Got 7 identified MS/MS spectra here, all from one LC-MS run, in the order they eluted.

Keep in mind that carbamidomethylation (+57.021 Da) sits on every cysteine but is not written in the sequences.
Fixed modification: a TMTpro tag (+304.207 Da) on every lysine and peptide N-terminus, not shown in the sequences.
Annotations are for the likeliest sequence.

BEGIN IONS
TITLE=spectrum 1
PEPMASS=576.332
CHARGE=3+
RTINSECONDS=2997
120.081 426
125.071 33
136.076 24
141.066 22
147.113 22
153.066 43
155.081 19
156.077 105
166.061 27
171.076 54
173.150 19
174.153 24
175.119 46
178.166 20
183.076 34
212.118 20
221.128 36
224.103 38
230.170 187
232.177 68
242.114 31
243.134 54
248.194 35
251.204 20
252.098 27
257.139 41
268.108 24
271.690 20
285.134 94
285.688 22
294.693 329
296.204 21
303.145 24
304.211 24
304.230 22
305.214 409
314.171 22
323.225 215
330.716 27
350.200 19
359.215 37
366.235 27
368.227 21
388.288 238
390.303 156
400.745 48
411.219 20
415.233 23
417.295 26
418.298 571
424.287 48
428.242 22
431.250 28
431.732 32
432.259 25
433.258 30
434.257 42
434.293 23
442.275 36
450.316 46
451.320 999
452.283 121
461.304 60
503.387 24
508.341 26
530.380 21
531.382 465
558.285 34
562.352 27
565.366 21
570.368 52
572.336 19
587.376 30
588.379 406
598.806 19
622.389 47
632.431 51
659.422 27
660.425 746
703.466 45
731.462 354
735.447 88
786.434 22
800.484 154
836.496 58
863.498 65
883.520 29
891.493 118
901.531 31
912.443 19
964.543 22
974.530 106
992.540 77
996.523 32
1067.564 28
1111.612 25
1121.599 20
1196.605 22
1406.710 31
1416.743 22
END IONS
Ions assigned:
451.320 y1 +K
588.379 y2 +H
294.693 y2^2
735.447 y3 +F
368.227 y3^2
836.496 y4 +T
996.523 y5 +C
1067.564 y6 +A
1196.605 y7 +E
598.806 y7^2
418.298 b1 +L
531.382 b2 +L
660.425 b3 +E
731.462 b4 +A
891.493 b5 +C
992.540 b6 +T
434.293 y1-NH3
570.368 y2-H2O
974.530 b6-H2O
1121.599 b7-H2O
390.303 a1
503.387 a2
632.431 a3
703.466 a4
863.498 a5
964.543 a6
243.134 LE internal
257.139 FH-CO internal
285.134 FH internal
314.171 LEA internal
120.081 F immonium
305.214 whole tag
Best candidate: LLEACTFHK 99%
Elemental formula: C66[13C]14H129N15[15N]4O20S

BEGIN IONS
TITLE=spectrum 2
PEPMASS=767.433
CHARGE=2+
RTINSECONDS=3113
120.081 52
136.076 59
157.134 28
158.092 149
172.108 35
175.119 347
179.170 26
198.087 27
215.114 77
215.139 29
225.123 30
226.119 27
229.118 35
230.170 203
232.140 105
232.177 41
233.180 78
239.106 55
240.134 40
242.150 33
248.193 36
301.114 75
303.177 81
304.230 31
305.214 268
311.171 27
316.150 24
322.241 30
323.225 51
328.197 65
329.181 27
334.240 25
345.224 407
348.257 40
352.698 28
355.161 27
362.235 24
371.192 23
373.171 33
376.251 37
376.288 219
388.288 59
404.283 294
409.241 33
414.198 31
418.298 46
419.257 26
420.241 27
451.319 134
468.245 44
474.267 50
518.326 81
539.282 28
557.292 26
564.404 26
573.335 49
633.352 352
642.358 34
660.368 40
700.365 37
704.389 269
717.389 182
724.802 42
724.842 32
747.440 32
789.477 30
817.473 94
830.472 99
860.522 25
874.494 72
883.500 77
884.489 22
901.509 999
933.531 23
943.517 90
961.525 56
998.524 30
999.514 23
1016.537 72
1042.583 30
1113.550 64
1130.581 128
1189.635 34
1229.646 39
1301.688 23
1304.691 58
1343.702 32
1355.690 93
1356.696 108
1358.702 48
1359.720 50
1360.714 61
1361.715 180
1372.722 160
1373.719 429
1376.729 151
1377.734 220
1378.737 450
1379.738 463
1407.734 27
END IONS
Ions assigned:
175.119 y1 +R
232.140 y2 +G
345.224 y3 +L
474.267 y4 +E
573.335 y5 +V
660.368 y6 +S
717.389 y7 +G
830.472 y8 +L
901.509 y9 +A
1016.537 y10 +D
1130.581 y11 +N
404.283 b1 +V
518.326 b2 +N
633.352 b3 +D
704.389 b4 +A
817.473 b5 +L
874.494 b6 +G
961.525 b7 +S
1189.635 b9 +VE
158.092 y1-NH3
215.114 y2-NH3
328.197 y3-NH3
642.358 y6-H2O
700.365 y7-NH3
883.500 y9-H2O
884.489 y9-NH3
998.524 y10-H2O
999.514 y10-NH3
1113.550 y11-NH3
943.517 b7-H2O
1042.583 b8-H2O
376.288 a1
789.477 a5
933.531 a7
229.118 VE internal
242.150 ALG internal
301.114 NDA internal
316.150 SVE internal
329.181 ALGS internal
373.171 GSVE internal
414.198 NDAL internal
305.214 whole tag
Best candidate: VNDALGSVELGR 99%
Elemental formula: C59[13C]7H113N17[15N]2O22

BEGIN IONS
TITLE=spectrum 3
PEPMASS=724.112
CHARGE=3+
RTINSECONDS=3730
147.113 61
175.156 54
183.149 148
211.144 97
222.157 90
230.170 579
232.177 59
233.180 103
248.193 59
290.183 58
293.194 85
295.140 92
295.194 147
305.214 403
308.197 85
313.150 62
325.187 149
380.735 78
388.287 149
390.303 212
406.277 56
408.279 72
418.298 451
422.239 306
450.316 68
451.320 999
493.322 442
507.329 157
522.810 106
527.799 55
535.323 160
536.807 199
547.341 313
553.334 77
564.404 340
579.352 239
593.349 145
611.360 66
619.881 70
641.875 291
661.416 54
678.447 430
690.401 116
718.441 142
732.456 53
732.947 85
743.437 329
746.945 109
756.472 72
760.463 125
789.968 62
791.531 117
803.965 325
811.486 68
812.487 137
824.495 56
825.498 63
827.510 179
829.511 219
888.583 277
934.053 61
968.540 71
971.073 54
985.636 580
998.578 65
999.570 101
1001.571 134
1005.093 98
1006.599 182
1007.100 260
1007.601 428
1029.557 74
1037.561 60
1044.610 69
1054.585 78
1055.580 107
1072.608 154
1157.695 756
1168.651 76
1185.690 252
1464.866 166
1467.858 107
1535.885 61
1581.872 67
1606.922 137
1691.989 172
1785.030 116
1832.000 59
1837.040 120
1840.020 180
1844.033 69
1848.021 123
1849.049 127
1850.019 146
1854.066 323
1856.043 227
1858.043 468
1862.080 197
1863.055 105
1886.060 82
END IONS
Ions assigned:
451.320 y1 +K
564.404 y2 +L
678.447 y3 +N
791.531 y4 +L
888.583 y5 +P
985.636 y6 +P
493.322 y6^2
418.298 b1 +I
547.341 b2 +E
760.463 b4 +GR
380.735 b4^2
1072.608 b8
536.807 b8^2
1185.690 b9 +L
593.349 b9^2
641.875 b10^2 +P
690.401 b11^2 +P
746.945 b12^2 +L
1606.922 b13 +N
803.965 b13^2
661.416 y3-NH3
743.437 b4-NH3
968.540 b7-NH3
1055.580 b8-NH3
527.799 b8-H2O^2
390.303 a1
1044.610 a8
1157.695 a9
718.441 p-NH3^3
183.149 LP-CO internal
211.144 LP internal
308.197 LPP internal
313.150 PGAS internal
325.187 PLN internal
422.239 PPLN internal
535.323 PPLNL internal
305.214 whole tag
Best candidate: IEGRPGASLPPLNLK 99%
Elemental formula: C86[13C]14H170N22[15N]4O26

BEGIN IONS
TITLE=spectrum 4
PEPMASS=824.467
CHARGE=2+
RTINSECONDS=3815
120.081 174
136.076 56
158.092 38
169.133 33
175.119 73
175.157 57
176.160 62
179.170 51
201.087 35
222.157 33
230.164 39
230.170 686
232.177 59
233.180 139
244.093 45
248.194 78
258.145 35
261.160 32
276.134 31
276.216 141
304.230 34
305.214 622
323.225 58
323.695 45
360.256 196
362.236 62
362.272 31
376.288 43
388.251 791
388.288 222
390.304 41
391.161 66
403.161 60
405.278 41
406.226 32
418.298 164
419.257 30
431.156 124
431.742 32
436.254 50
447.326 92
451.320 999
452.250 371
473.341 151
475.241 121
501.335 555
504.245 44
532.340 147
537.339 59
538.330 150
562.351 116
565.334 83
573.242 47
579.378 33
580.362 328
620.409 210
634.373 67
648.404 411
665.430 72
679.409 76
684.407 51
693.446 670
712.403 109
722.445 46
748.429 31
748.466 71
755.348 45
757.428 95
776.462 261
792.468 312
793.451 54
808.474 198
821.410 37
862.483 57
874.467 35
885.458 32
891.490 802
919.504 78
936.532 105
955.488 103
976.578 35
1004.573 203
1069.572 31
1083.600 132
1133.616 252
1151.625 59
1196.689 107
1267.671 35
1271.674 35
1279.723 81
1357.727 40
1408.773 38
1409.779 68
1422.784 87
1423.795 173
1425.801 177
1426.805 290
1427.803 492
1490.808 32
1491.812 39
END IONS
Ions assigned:
451.320 y1 +K
580.362 y2 +E
693.446 y3 +L
808.474 y4 +D
936.532 y5 +Q
1083.600 y6 +F
1196.689 y7 +L
452.250 b1 +M(ox)
565.334 b2 +L
712.403 b3 +F
955.488 b5 +QD
562.351 y2-H2O
919.504 y5-NH3
501.335 b2-CH4SO
648.404 b3-CH4SO
776.462 b4-CH4SO
891.490 b5-CH4SO
1004.573 b6-CH4SO
1133.616 b7-CH4SO
537.339 a2
684.407 a3
792.468 p-CH4SO^2
391.161 FQD internal
504.245 LFQD internal
120.081 F immonium
305.214 whole tag
Best candidate: M(ox)LFQDLEK 99%
Elemental formula: C62[13C]14H124N12[15N]4O21S

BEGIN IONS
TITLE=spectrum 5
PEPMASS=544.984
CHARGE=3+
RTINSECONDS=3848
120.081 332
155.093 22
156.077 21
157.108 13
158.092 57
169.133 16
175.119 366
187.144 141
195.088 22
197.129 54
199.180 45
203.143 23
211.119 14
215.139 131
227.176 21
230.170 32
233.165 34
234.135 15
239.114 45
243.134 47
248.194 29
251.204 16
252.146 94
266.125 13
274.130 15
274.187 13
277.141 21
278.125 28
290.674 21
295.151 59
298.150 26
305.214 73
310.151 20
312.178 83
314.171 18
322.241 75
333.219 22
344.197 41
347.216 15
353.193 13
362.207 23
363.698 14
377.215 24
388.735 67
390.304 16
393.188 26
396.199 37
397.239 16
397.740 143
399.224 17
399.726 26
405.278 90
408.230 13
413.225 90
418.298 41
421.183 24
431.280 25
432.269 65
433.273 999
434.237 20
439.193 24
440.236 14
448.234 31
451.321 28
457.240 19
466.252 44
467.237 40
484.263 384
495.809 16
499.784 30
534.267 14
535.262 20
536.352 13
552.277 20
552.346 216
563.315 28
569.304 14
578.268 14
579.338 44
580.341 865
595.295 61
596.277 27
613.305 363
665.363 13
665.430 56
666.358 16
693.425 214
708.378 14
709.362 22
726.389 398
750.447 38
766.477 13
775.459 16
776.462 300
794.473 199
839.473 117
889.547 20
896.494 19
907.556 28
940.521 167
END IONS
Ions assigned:
175.119 y1 +R
312.178 y2 +H
413.225 y3 +T
484.263 y4 +A
613.305 y5 +E
726.389 y6 +L
363.698 y6^2
839.473 y7 +I
940.521 y8 +T
433.273 b1 +Q
580.341 b2 +F
693.425 b3 +I
794.473 b4 +T
907.556 b5 +I
157.108 y1-H2O
158.092 y1-NH3
295.151 y2-NH3
396.199 y3-NH3
466.252 y4-H2O
467.237 y4-NH3
595.295 y5-H2O
596.277 y5-NH3
298.150 y5-H2O^2
708.378 y6-H2O
709.362 y6-NH3
563.315 b2-NH3
776.462 b4-H2O
889.547 b5-H2O
405.278 a1
552.346 a2
665.430 a3
766.477 a4
187.144 IT-CO internal
197.129 IT-H2O internal
199.180 IL-CO internal
211.119 TH-CO internal
215.139 IT internal
227.176 IL internal
239.114 TH internal
243.134 LE internal
310.151 ATH internal
314.171 LEA internal
344.197 FIT-H2O internal
362.207 FIT internal
439.193 EATH internal
120.081 F immonium
305.214 whole tag
Best candidate: QFITILEATHR 99%
Elemental formula: C68[13C]7H122N18[15N]2O20

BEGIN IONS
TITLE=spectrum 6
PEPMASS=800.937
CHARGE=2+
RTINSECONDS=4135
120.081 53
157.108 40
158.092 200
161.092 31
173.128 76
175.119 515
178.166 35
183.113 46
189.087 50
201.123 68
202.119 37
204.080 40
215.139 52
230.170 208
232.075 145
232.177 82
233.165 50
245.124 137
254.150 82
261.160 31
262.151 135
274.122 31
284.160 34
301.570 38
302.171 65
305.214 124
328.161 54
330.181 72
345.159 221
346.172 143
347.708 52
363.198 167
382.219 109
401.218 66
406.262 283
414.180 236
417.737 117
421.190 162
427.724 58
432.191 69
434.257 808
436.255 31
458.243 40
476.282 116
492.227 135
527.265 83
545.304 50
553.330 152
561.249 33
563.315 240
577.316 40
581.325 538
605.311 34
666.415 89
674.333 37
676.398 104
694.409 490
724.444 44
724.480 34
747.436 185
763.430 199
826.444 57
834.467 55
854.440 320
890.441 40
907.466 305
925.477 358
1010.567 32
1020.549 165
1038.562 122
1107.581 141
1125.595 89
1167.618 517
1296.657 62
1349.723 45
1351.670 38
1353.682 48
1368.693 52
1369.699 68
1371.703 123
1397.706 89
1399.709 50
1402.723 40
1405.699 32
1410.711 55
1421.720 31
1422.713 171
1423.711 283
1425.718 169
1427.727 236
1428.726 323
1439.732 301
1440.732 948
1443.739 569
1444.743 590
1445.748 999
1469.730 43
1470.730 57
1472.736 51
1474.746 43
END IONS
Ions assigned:
175.119 y1 +R
262.151 y2 +S
363.198 y3 +T
476.282 y4 +I
563.315 y5 +S
676.398 y6 +L
747.436 y7 +A
907.466 y8 +C
1020.549 y9 +I
1167.618 y10 +F
434.257 b1 +E
581.325 b2 +F
694.409 b3 +I
854.440 b4 +C
925.477 b5 +A
1038.562 b6 +L
1125.595 b7 +S
157.108 y1-H2O
158.092 y1-NH3
245.124 y2-NH3
346.172 y3-NH3
545.304 y5-H2O
890.441 y8-NH3
1107.581 b7-H2O
406.262 a1
553.330 a2
666.415 a3
826.444 a4
1010.567 a6
161.092 TS-CO internal
173.128 LS-CO internal
183.113 LS-H2O internal
189.087 TS internal
201.123 LS internal
204.080 CA-CO internal
215.139 IT internal
232.075 CA internal
233.165 FI-CO internal
261.160 FI internal
274.122 IC internal
284.160 SIT-H2O internal
302.171 SIT internal
345.159 ICA internal
421.190 FIC internal
432.191 CALS internal
458.243 ICAL internal
492.227 FICA internal
120.081 F immonium
305.214 whole tag
Best candidate: EFICALSITSR 99%
Elemental formula: C64[13C]7H118N16[15N]2O21S

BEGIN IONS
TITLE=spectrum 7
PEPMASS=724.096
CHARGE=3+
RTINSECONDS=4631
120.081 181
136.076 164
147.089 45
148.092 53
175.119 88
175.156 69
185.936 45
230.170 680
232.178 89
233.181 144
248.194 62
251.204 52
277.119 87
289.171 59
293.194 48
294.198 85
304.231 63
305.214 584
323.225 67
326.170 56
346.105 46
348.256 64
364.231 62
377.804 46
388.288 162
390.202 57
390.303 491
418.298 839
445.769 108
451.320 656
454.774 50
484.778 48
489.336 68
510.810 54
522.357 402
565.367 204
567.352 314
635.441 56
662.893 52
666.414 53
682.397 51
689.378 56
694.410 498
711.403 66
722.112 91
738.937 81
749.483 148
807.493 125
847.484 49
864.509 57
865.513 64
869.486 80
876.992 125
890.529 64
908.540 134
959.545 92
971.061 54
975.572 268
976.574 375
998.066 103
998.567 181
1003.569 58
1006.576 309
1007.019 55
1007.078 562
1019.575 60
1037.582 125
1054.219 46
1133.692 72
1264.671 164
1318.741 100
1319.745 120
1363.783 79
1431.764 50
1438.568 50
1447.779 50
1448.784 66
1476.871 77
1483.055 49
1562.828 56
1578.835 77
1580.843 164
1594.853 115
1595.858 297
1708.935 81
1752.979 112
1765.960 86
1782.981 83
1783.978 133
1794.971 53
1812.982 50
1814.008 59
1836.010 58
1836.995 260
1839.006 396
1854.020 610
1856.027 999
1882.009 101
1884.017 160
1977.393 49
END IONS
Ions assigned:
451.320 y1 +K
522.357 y2 +A
635.441 y3 +L
749.483 y4 +N
864.509 y5 +D
510.810 y6^2 +R
1133.692 y7 +L
567.352 y7^2
1363.783 y9 +TE
682.397 y9^2
1476.871 y10 +L
738.937 y10^2
1752.979 y12 +FE
876.992 y12^2
418.298 b1 +I
565.367 b2 +F
694.410 b3 +E
807.493 b4 +L
908.540 b5 +T
1037.582 b6 +E
711.403 b9^2 +LRD
847.484 y5-NH3
890.529 b5-H2O
1019.575 b6-H2O
390.303 a1
666.414 a3
390.202 FEL internal
120.081 F immonium
305.214 whole tag
Best candidate: IFELTELRDNLAK 99%
Elemental formula: C86[13C]14H166N20[15N]4O28

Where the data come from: Species sampled: Rattus norvegicus. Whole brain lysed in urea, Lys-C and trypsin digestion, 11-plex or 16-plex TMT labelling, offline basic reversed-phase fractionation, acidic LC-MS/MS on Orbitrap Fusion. Experimental condition: material: whole brain. Protein cleavage by trypsin. Acquisition details: instrument Orbitrap Fusion, fragmentation HCD.